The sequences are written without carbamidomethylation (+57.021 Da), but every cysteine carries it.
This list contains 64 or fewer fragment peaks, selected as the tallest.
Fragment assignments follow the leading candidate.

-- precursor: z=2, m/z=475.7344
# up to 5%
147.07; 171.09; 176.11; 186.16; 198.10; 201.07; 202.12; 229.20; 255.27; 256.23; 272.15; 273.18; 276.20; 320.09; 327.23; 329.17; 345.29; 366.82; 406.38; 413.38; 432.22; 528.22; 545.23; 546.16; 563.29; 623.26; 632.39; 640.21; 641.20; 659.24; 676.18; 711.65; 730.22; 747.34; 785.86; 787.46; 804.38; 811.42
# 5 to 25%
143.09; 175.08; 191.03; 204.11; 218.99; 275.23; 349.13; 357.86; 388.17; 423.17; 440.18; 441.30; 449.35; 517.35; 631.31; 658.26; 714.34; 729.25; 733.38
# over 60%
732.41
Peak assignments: 147.07 is y1; 204.11 is y2; 275.23 is y3; 388.17 is y4; 517.35 is y5; 631.31 is y6; 732.41 is y7; 366.82 is y7^2; 432.22 is y8^2; 218.99 is b2; 320.09 is b3; 563.29 is b5; 676.18 is b6; 747.34 is b7; 804.38 is b8; 714.34 is y7-H2O; 357.86 is y7-H2O^2; 423.17 is y8-H2O^2; 545.23 is b5-H2O; 658.26 is b6-H2O; 729.25 is b7-H2O; 191.03 is a2; 632.39 is y6 isotope; 733.38 is y7 isotope
Likeliest peptide: SMTNEIAGK [0.99]
Modifications: none; Elemental formula: C38H67N11O15S; Monoisotopic mass: 949.4539 Da; Precursor error: +0.4 ppm; Backbone bonds with an ion: 8 of 8; Neutral mass: 949.454 Da

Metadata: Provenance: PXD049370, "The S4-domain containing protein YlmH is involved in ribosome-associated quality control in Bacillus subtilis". The material is from Bacillus subtilis subsp. subtilis str. 168. Sample details: strain: 168; material: cells; medium: LB; extract: anti-FLAG affinity pull-down, in-gel tryptic digest. Protease: trypsin. MS used: Q Exactive Plus. The fragment scans are low resolution (about ±0.5 m/z).